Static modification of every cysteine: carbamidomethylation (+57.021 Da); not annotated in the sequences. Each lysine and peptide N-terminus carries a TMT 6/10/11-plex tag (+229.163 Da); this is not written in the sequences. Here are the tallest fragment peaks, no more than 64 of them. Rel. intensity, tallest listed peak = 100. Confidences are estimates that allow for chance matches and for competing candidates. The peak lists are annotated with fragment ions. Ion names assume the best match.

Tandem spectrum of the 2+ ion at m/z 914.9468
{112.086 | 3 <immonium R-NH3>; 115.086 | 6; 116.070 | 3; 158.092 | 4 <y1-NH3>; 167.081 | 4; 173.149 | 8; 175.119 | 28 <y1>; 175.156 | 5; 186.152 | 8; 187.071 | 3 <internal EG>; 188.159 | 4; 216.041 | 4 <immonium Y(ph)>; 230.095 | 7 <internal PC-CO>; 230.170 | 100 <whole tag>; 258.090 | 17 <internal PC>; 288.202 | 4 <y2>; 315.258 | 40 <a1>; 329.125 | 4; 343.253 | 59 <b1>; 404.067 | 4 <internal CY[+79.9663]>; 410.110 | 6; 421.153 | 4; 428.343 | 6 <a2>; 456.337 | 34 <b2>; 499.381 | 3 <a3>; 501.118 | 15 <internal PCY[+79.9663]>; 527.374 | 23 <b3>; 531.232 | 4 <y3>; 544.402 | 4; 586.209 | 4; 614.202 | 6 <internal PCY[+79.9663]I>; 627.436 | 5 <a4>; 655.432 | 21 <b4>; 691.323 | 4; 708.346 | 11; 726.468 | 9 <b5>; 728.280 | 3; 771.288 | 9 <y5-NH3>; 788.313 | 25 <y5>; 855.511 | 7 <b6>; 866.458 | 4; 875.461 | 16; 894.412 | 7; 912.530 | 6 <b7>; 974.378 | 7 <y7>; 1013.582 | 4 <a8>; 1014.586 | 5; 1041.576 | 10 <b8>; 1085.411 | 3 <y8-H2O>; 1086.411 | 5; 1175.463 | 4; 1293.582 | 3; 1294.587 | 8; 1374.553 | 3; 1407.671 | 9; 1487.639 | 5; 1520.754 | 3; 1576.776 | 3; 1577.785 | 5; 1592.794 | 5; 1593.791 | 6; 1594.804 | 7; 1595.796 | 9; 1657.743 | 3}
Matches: {"LLAQAEGEPCY[+79.9663]IR": 0.99}
Molecular formula: C74[13C]4H127N19[15N]O26PS | Calculated monoisotopic mass: 1827.8793 Da | Precursor error: -0.2 ppm | Matched intensity: 72% | Bonds covered: 11 of 12 | From protein: Non-receptor tyrosine-protein kinase TYK2 (TYK2, P29597) | Residues: 282-294 | Precursor neutral mass: 1827.879 Da | Order not shown by the fragments: P9-C10

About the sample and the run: The analysed material came from Homo sapiens. Sample details: material: biliary tract cancer cells; strain: KKU-100; time: 15 min; extract: Fe(III)-IMAC phosphopeptide enrichment. Peptides were produced with trypsin as the protease. Measurements were performed with Q Exactive as the instrument.